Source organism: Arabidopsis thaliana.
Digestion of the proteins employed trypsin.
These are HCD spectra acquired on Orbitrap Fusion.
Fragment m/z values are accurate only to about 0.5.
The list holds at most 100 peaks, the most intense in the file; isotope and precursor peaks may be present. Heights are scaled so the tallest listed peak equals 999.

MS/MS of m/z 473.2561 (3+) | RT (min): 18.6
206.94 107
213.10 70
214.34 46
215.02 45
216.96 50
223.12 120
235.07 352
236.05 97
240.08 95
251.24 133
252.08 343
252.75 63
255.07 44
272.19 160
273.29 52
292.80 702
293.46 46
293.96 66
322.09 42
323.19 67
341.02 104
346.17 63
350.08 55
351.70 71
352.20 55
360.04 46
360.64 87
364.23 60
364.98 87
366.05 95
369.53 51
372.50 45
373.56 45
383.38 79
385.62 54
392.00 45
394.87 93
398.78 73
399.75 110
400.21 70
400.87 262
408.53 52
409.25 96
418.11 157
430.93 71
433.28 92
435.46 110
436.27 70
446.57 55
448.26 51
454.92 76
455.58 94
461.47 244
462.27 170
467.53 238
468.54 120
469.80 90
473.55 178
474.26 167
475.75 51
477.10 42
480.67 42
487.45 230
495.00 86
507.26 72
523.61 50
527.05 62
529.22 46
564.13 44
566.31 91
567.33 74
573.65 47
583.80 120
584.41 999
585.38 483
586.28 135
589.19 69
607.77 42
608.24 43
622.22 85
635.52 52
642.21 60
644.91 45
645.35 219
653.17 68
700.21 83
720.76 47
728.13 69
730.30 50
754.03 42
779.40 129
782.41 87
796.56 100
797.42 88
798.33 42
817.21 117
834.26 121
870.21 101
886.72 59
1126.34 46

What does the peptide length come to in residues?
Peptide length = 12 residues.

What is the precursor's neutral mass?
1416.746 Da, where the mass equals 3 times (m/z − 1.00728).

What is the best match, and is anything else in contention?
NHLEKPDPSKPR
Probability correct: 99%
Lower-ranked matches: none

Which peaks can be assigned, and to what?
235.07 (b2-17), 252.08 (b2), 272.19 (y2), 292.80 (y5^2+), 398.78 (y7^2+), 400.21 (y3), 435.46 (y11^3+), 467.53 (p-18^3+), 487.45 (y4), 583.80 (y10^2+), 584.41 (y5), 585.38 (y5 isotope), 622.22 (b11^2+ or b5), 779.40 (y7-17), 796.56 (y7)